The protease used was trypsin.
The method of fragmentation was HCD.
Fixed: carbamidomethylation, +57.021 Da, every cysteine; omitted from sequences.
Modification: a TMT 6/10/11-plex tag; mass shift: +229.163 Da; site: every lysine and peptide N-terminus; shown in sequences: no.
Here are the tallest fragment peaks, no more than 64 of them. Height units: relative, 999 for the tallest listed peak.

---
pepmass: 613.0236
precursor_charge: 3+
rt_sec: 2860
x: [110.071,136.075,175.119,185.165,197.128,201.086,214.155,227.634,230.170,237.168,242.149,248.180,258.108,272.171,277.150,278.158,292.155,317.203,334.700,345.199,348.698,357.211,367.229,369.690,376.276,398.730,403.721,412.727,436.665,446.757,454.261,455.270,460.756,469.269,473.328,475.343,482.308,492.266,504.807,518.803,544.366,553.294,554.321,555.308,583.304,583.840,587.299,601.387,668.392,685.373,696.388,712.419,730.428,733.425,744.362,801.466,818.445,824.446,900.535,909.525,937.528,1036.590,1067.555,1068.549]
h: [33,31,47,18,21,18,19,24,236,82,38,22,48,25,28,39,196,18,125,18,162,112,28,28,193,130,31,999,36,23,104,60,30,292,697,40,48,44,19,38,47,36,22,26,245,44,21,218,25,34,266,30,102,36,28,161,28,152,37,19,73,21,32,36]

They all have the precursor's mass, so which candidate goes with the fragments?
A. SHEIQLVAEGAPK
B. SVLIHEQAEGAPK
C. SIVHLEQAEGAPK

The answer is A. How many b and y ions does each candidate match? 22 for A, 11 for B and 11 for C.

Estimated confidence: almost certain
Matched peaks:
imm H	110.071
AE internal	201.086
IQ-CO internal	214.155
b2^2	227.634
cleaved tag	230.170
y2^2	237.168
IQ internal	242.149
AEG internal	258.108
b3^2	292.155
b1	317.203
b4^2	348.698
y1	376.276
b5-H2O^2	403.721
b5^2	412.727
b2	454.261
b6-NH3^2	460.756
b6^2	469.269
y2	473.328
b7^2	518.803
y3	544.366
b8^2	554.321
a3	555.308
b3	583.304
y4	601.387
a4	668.392
b4	696.388
y5-H2O	712.419
y5	730.428
y6	801.466
b5	824.446
y7	900.535
b6	937.528
b7	1036.590